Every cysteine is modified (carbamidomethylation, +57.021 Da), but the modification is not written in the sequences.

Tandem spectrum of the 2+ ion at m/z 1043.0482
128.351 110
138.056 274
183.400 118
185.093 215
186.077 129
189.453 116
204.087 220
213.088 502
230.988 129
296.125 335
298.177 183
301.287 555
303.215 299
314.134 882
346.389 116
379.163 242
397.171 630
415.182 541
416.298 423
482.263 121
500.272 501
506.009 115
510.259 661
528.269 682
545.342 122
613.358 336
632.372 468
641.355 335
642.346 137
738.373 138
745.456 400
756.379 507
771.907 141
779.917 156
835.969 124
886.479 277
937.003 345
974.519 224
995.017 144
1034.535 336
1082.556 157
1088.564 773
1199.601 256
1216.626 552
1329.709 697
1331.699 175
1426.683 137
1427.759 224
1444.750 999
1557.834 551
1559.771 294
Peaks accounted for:
a2: 185.093
b2: 213.088
b3-H2O: 296.125
y2: 303.215
b3: 314.134
b4-H2O: 397.171
b4: 415.182
y3: 416.298
a5: 500.272
b5-H2O: 510.259
b5: 528.269
y4: 545.342
a6: 613.358
y5: 632.372
b6: 641.355
b7-H2O: 738.373
y6: 745.456
b7: 756.379
y14++: 835.969
y15++: 886.479
y16++: 937.003
y8: 974.519
precursor-NH3++: 1034.535
y9: 1088.564
y10-NH3: 1199.601
y10: 1216.626
y11: 1329.709
y12: 1444.750
y13: 1557.834
Sequence: PDTTLLDLQNNDISELRK 99%
Modifications: none; Molecular formula: C88H149N25O33; Bonds covered: 14 of 17; Observed mass: 2084.082 Da

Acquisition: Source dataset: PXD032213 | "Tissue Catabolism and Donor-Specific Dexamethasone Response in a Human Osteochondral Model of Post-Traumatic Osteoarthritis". Species of origin: Homo sapiens. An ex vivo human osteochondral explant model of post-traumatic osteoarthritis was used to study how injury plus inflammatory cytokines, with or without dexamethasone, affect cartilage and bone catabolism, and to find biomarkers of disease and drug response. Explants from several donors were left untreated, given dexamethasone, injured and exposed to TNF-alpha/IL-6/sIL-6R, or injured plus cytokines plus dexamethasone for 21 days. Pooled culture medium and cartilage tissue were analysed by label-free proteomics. Conditions of this sample: material: articular cartilage; clinical group: normal (Collins grade 0-1); treatment: no treatment; time: 21 days culture; medium: low-glucose phenol red-free DMEM. The protein sample was treated with trypsin for digestion. MS2 spectra: HCD, acquired on Q Exactive HF-X.